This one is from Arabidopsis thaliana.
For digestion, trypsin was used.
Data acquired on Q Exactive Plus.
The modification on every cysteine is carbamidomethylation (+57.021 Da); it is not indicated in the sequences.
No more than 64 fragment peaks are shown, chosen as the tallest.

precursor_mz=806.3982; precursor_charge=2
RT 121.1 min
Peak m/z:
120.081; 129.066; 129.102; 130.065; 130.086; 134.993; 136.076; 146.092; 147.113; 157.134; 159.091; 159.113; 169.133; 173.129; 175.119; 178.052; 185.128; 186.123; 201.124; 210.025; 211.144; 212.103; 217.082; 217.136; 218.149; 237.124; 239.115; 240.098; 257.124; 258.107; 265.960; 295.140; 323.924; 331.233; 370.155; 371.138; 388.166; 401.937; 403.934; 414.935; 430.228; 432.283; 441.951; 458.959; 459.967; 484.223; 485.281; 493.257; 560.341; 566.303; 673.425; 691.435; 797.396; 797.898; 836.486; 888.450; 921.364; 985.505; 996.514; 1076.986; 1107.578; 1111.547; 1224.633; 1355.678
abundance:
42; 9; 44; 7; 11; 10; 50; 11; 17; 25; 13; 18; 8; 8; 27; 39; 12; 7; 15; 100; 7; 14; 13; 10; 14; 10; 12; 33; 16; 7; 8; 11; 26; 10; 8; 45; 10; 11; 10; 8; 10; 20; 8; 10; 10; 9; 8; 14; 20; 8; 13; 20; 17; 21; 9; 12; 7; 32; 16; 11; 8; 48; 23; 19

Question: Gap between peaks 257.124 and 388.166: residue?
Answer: That is a gap of 131.042, so it matches methionine (M) (residue mass 131.040).

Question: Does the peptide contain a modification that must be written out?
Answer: No, none.

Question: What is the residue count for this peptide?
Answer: Residues: 13.

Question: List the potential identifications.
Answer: QQMIDCYIQTLAK
Estimated probability: 99%
Other possibilities: none in contention

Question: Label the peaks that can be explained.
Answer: 129.102: y(1)-18 | 130.086: y(1)-17 | 136.076: Imm-Y | 147.113: y(1) | 157.134: int LA-28 | 185.128: int LA | 201.124: y(2)-17 | 218.149: y(2) | 239.115: b(2)-18 | 240.098: b(2)-17 | 257.124: b(2) | 331.233: y(3) | 370.155: b(3)-18 | 371.138: b(3)-17 | 388.166: b(3) | 432.283: y(4) | 484.223: b(4)-17 | 560.341: y(5) | 673.425: y(6) | 797.396: parent-18(2+) | 797.898: parent-18(2+)+i | 836.486: y(7) | 921.364: b(7)-18 | 996.514: y(8) | 1111.547: y(9) | 1224.633: y(10) | 1355.678: y(11)

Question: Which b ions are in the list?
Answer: b2 and b3.

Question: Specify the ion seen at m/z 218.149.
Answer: The signal at m/z 218.149 is annotated y(2): the last 2 residues (AK), charge 1+.

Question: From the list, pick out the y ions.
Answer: y1, y2, y3, y4, y5, y6, y7, y8, y9, y10 and y11.